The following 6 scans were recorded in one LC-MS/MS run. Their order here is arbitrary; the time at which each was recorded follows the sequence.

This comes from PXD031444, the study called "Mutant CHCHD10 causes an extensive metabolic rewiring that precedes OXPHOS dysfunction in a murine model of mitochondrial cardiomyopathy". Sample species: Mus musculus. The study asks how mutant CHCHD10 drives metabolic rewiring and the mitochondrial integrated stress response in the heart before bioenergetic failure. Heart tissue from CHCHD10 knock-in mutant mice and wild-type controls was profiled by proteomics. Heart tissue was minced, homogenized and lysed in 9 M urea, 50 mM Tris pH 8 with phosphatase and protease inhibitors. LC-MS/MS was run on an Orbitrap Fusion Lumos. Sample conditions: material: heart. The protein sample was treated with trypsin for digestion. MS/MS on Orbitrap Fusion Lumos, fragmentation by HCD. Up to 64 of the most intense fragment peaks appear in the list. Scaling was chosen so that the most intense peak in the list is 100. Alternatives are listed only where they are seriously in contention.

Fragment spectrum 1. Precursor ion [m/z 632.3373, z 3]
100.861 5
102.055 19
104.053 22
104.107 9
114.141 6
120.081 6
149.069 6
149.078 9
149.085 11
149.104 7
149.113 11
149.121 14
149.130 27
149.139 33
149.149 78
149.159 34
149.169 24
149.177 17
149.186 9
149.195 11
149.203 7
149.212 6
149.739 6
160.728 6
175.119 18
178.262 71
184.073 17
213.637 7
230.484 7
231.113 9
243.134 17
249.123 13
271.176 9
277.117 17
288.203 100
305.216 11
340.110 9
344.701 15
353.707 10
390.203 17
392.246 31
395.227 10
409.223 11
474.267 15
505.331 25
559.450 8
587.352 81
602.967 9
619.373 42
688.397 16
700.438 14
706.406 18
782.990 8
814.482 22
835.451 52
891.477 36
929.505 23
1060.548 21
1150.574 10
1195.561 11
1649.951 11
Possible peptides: {"[TMTpro]-SLNSEMDNILAN[Deamidated]LR": "99%"}
Matched peaks: [(288.203, "y2"), (587.352, "y5"), (835.451, "b5"), (619.373, "b3"), (392.246, "b1"), (505.331, "b2"), (929.505, "y8"), (814.482, "y7"), (104.053, "Imm-M"), (1060.548, "y9"), (102.055, "Imm-E"), (175.119, "y1"), (706.406, "b4"), (688.397, "b4-H2O"), (474.267, "y4"), (700.438, "y6"), (1195.561, "b8"), (305.216, "intact tag"), (271.176, "y2-NH3")]
tR = 101.2 min

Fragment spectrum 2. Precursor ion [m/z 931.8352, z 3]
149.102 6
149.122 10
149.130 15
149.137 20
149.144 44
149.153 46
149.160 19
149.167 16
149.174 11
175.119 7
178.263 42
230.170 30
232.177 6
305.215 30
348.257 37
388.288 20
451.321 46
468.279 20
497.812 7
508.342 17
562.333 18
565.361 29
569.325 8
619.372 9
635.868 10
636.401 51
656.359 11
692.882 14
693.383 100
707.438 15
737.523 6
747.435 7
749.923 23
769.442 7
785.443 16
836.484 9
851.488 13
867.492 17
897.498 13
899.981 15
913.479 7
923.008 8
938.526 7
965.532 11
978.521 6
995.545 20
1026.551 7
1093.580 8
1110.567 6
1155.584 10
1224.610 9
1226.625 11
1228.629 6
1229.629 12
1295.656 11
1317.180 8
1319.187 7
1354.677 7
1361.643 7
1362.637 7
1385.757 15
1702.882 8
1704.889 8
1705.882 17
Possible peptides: {"[TMTpro]-K[TMTpro]QEEFDIANN[Deamidated]GSSQANK[TMTpro]": "98%"}
Matched peaks: [(693.383, "b6++"), (636.401, "y3"), (451.321, "y1"), (305.215, "intact tag"), (565.361, "y2"), (749.923, "b7++"), (995.545, "y7"), (562.333, "b4++"), (785.443, "b8++"), (899.981, "b10++"), (1385.757, "b6"), (851.488, "y5"), (1295.656, "y10"), (635.868, "b5++"), (1224.610, "y9"), (619.372, "y3-NH3"), (747.435, "y4-NH3"), (938.526, "y6"), (497.812, "b3++"), (737.523, "b1"), (1110.567, "y8"), (978.521, "y7-NH3")]
tR = 44.2 min

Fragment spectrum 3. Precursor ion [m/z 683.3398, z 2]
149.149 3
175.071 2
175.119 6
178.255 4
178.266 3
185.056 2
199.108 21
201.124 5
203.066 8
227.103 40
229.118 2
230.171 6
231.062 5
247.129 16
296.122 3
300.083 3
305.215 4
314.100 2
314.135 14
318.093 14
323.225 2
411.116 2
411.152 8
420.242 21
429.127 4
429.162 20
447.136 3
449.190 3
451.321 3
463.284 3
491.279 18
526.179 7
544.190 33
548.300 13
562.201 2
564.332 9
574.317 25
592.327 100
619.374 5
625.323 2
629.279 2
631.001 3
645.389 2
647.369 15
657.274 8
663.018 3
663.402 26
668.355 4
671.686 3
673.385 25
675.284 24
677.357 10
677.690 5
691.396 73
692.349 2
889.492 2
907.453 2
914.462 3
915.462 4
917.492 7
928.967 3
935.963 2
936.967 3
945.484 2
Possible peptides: {"[TMTpro]-DATVPESDDL": "99%"}
Matched peaks: [(592.327, "b3"), (691.396, "b4"), (227.103, "PE internal"), (544.190, "PESDD internal"), (663.402, "a4"), (574.317, "b3-H2O"), (673.385, "b4-H2O"), (675.284, "y6"), (199.108, "PE-CO internal"), (420.242, "b1"), (429.162, "PESD internal"), (491.279, "b2"), (247.129, "y2"), (318.093, "SDD internal"), (314.135, "PES internal"), (564.332, "a3"), (203.066, "SD internal"), (657.274, "y6-H2O"), (917.492, "b6"), (231.062, "DD internal"), (201.124, "TV internal"), (305.215, "intact tag"), (449.190, "y4"), (447.136, "ESDD internal"), (463.284, "a2"), (296.122, "PES-H2O internal"), (300.083, "SDD-H2O internal"), (229.118, "y2-H2O"), (185.056, "SD-H2O internal"), (889.492, "a6"), (175.071, "SD-CO internal")]
tR = 45.8 min

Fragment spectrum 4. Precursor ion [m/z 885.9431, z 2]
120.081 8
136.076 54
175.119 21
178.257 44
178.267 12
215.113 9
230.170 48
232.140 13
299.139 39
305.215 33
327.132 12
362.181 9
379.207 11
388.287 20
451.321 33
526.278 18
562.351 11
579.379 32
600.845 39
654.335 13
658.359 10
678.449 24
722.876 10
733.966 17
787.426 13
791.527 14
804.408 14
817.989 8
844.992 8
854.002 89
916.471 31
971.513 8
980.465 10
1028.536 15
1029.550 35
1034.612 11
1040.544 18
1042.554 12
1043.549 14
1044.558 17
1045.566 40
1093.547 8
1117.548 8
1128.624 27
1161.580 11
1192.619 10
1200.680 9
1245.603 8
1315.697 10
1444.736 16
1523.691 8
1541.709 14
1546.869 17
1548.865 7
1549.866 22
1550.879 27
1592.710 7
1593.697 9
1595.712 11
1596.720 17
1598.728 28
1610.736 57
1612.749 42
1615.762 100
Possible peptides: {"YYEDNK[TMTpro]QFFGR": "99%"}
Matched peaks: [(136.076, "Imm-Y"), (600.845, "y7++"), (299.139, "a2"), (305.215, "intact tag"), (175.119, "y1"), (526.278, "y4"), (1444.736, "y9"), (804.408, "y10++"), (654.335, "y5"), (232.140, "y2"), (327.132, "b2"), (379.207, "y3"), (658.359, "y8++"), (1315.697, "y8"), (722.876, "y9++"), (362.181, "y3-NH3"), (215.113, "y2-NH3"), (1200.680, "y7"), (1245.603, "b7"), (120.081, "Imm-F"), (1117.548, "b6")]
tR = 38.8 min

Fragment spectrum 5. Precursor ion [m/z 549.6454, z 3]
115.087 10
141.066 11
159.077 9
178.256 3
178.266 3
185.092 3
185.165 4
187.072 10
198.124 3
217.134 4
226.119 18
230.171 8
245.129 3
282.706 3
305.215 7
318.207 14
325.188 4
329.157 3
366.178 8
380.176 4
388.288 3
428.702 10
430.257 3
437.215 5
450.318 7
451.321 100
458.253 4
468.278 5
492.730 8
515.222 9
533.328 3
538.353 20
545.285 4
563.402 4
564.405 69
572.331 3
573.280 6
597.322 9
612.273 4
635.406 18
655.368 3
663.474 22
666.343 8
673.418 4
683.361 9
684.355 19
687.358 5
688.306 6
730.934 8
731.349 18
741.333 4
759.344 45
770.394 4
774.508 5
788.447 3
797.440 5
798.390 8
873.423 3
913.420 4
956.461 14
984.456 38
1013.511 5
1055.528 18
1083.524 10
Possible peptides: {"ADDGRPFPQVIK[TMTpro]": "99%"}
Matched peaks: [(451.321, "y1"), (564.405, "y2"), (759.344, "b7"), (984.456, "b9"), (663.474, "y3"), (226.119, "PQ internal"), (731.349, "a7"), (1055.528, "a10"), (956.461, "a9"), (428.702, "b8++"), (187.072, "b2"), (1083.524, "b10"), (515.222, "b5"), (159.077, "a2"), (730.934, "y10++"), (492.730, "b9++"), (305.215, "intact tag"), (774.508, "y4-NH3"), (325.188, "PQV internal"), (741.333, "b7-H2O"), (217.134, "PF-CO internal"), (458.253, "GRPF internal"), (673.418, "y9++"), (612.273, "b6"), (380.176, "b7++"), (788.447, "y11++"), (198.124, "PQ-CO internal"), (329.157, "DGR internal"), (245.129, "PF internal"), (282.706, "y2++")]
tR = 45.4 min

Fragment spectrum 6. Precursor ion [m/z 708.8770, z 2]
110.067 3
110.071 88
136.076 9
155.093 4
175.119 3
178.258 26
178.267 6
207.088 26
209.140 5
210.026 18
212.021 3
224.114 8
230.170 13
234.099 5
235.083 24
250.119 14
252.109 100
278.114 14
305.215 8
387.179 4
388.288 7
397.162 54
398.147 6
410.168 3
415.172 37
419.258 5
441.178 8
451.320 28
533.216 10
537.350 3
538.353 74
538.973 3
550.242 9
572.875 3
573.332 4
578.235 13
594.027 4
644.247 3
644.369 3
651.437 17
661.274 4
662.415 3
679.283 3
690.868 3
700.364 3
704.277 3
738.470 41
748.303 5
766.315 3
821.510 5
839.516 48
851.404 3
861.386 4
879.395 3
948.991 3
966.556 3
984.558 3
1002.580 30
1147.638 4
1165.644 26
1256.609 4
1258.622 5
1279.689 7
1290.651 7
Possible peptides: {"HNYYTSISK[TMTpro]": "99%"}
Matched peaks: [(252.109, "b2"), (110.071, "Imm-H"), (538.353, "y2"), (397.162, "b3-H2O"), (839.516, "y5"), (738.470, "y4"), (415.172, "b3"), (1002.580, "y6"), (451.320, "y1"), (1165.644, "y7"), (235.083, "b2-NH3"), (651.437, "y3"), (250.119, "NY-CO internal"), (278.114, "NY internal"), (578.235, "b4"), (136.076, "Imm-Y"), (550.242, "a4"), (441.178, "NYY internal"), (224.114, "a2"), (305.215, "intact tag"), (1279.689, "y8"), (398.147, "b3-NH3"), (234.099, "b2-H2O"), (748.303, "b6-H2O"), (821.510, "y5-H2O"), (661.274, "b5-H2O"), (387.179, "a3"), (861.386, "b7-H2O"), (1147.638, "y7-H2O"), (679.283, "b5"), (700.364, "p-NH3++"), (879.395, "b7"), (766.315, "b6"), (851.404, "a7")]
tR = 24.7 min